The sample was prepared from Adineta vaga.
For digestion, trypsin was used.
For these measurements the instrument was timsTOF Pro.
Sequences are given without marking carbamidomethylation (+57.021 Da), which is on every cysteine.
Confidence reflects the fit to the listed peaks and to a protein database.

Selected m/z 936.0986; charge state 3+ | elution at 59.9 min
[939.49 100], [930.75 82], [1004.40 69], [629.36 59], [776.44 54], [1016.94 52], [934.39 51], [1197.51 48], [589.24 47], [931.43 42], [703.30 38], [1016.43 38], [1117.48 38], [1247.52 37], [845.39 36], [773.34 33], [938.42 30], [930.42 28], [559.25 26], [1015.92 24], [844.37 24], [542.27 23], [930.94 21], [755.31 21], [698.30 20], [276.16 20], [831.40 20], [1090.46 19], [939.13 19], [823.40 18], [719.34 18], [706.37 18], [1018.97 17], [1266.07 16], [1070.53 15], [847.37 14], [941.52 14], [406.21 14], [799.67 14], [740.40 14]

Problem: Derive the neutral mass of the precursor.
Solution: The value is 2805.274 Da, the product of (m/z − 1.00728) and 3.

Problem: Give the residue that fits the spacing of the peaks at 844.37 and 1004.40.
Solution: Measured gap 160.03 versus residue mass 160.03: a match to cysteine (C) with carbamidomethylation.

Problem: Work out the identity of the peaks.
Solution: 276.16 (y2), 542.27 (y4), 773.34 (y6), 844.37 (y7), 1004.40 (y8), 1117.48 (y9), 559.25 (y9^2), 698.30 (y11^2), 755.31 (y12^2), 934.39 (y15^2), 1015.92 (y16^2), 1247.52 (y20^2), 629.36 (b6), 776.44 (b7), 939.49 (b8), 845.39 (b14^2), 1266.07 (b21^2), 930.42 (p-17^3), 930.75 (p-17^3 M+1), 1016.43 (y16^2 M+1)

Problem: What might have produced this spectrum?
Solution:
  KAITSQFYPFNNDYLCAACHETR (0.99)

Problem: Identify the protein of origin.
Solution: LIM zinc-binding domain-containing protein (EDS130_LOCUS18986, A0A816AB07, Adineta ricciae), residues 37 to 59; the same sequence is also encoded elsewhere (other genes: 1).

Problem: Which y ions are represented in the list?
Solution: y2, y4, y6, y7, y8, y9, y11, y12, y15, y16 and y20.

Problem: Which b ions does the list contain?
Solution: b6, b7, b8, b14 and b21.